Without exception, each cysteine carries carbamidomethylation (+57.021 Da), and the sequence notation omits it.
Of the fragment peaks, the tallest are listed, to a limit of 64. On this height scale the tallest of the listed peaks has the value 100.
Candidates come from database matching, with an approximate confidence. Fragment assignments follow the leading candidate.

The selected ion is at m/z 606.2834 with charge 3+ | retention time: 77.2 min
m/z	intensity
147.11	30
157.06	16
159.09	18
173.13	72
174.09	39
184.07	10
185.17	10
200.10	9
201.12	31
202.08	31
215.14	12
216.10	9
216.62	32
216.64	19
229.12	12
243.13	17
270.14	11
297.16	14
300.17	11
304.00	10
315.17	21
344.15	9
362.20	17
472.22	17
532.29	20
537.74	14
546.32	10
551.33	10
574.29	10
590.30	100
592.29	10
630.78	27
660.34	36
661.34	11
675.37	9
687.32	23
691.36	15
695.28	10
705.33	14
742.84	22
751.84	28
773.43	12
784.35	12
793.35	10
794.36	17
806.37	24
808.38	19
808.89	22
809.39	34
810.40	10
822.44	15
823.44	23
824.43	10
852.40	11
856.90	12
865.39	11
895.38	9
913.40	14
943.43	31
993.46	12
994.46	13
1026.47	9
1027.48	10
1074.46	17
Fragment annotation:
m/z 147.11: y1 +K
m/z 362.20: y3 +SQ
m/z 590.30: y5 +PM
m/z 705.33: y6 +D
m/z 806.37: y7 +T
m/z 943.43: y8 +H
m/z 472.22: y8 2+
m/z 1074.46: y9 +M
m/z 537.74: y9 2+
m/z 630.78: y10 2+ +W
m/z 687.32: y11 2+ +L
m/z 751.84: y12 2+ +E
m/z 808.38: y13 2+ +L
m/z 202.08: b2 +NS
m/z 315.17: b3 +L
m/z 742.84: y12-H2O 2+
m/z 184.07: b2-H2O
m/z 297.16: b3-H2O
m/z 993.46: b8-H2O
m/z 994.46: b8-NH3
m/z 174.09: a2
m/z 173.13: internal-SL-CO
m/z 201.12: internal-SL
m/z 215.14: internal-LE-CO
m/z 216.10: internal-SQ
m/z 243.13: internal-LE
m/z 300.17: internal-LW
m/z 159.09: imm W
Rank 1: NSLELWMHTDPMSQK - 99%
Modified residues: none
Calculated mass: 1815.8284 Da
Explained intensity: 58%
From protein: Nicastrin (NCSTN, F1MT12)
Protein positions: 428-442
Organism: Bos taurus
Measured neutral mass: 1815.828 Da
Residues the ladder does not order: N1-S2, P11-M12, S13-Q14
Probable co-eluting peptide: DSGRDYVAQFEASALGK, charge 3, m/z 605.30; its peaks: y6 546.32, y7 675.37, b7 793.35, y8 822.44

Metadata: The sample analysed here came from Bos taurus. The peptides come from proteins digested with trypsin. Fragmentation was carried out by HCD, with Q Exactive as the instrument.